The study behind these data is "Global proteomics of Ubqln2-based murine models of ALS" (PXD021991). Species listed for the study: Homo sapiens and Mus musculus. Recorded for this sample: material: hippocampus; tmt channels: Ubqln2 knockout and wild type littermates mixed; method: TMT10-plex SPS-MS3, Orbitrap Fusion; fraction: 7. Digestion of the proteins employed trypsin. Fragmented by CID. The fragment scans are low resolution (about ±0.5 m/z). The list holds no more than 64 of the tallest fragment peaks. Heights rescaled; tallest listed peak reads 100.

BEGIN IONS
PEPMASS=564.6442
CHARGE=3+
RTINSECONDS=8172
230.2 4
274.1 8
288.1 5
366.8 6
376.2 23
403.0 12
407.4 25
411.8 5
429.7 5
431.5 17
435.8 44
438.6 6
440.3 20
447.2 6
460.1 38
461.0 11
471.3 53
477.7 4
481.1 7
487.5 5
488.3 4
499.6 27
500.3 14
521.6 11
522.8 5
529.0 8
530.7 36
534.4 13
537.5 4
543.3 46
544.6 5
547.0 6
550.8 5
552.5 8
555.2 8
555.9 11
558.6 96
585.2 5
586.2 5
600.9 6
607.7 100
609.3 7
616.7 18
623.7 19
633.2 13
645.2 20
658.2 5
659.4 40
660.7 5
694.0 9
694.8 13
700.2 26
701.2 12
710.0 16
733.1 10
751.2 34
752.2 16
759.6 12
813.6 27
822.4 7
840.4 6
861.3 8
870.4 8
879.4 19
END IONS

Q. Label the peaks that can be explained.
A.
mz,ion
274.1,y2
376.2,y7++
403.0,y3
411.8,y8++
435.8,b6++
440.3,y9++
460.1,y4
461.0,y4 iso1
471.3,b7++
499.6,b8++
534.4,b9-H2O++
543.3,b9++
558.6,p-H2O+++
607.7,b10-H2O++
616.7,b10++
645.2,b11++
700.2,b4
701.2,b4 iso1
710.0,b12++
751.2,y7
752.2,y7 iso1
759.6,b13++
813.6,b5
822.4,y8
870.4,b6
879.4,y9

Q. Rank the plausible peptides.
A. {"(tmt)-IEEVIGAGSFGEVR": "high"}

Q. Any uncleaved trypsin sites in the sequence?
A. Count: 0.

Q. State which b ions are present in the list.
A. b4, b5, b6, b7, b8, b9, b10, b11, b12 and b13.

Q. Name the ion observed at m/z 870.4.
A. At m/z 870.4 the ion is b6, which denotes the first 6 residues (IEEVIG), charge 1+.

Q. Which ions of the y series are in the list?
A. y2, y3, y4, y7, y8 and y9.